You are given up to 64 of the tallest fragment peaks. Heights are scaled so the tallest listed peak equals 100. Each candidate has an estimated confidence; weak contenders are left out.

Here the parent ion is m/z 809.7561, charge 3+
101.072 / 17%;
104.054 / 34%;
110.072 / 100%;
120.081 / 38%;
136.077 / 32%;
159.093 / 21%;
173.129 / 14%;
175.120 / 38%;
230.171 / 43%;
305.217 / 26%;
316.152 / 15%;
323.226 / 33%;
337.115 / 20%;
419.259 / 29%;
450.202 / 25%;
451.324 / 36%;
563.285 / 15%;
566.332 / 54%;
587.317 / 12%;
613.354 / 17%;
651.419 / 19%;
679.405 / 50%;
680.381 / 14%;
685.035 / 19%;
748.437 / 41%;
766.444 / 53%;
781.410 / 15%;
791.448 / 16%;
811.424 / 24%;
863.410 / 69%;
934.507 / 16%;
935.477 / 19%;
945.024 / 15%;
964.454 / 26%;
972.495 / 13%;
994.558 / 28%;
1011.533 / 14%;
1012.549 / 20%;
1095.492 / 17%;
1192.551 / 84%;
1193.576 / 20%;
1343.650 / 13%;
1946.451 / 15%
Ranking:
  [+304.2071]-NFISLDQLPMTPQYNEGR, 90%
Modified residues: a TMTpro tag on the N-terminus
Molecular formula: C101[13C]7H168N26[15N]2O33S
Error: +9.9 ppm
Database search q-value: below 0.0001
Source protein: Teneurin-1 (Tenm1, Q9WTS4)
Location: 2494-2511
Observed mass: 2426.246 Da
Order not fixed by the main ion series: L5-D6, Q7-L8, P12-G17
Fragment assignments: 175.12 y1, 863.41 y7, 964.45 y8, 1095.49 y9, 1192.55 y10, 419.26 b1, 566.33 b2, 679.41 b3, 766.44 b4, 994.56 b6, 748.44 b4-18, 651.42 a3, 316.15 internal SLD, 101.07 immonium Q, 104.05 immonium M, 120.08 immonium F, 136.08 immonium Y, 305.22 intact tag

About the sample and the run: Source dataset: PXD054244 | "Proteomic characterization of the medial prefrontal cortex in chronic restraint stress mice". This sample is of Mus musculus origin. Conditions of this sample: material: medial prefrontal cortex. Proteins were proteolysed with trypsin. Instrument = Orbitrap Fusion Lumos.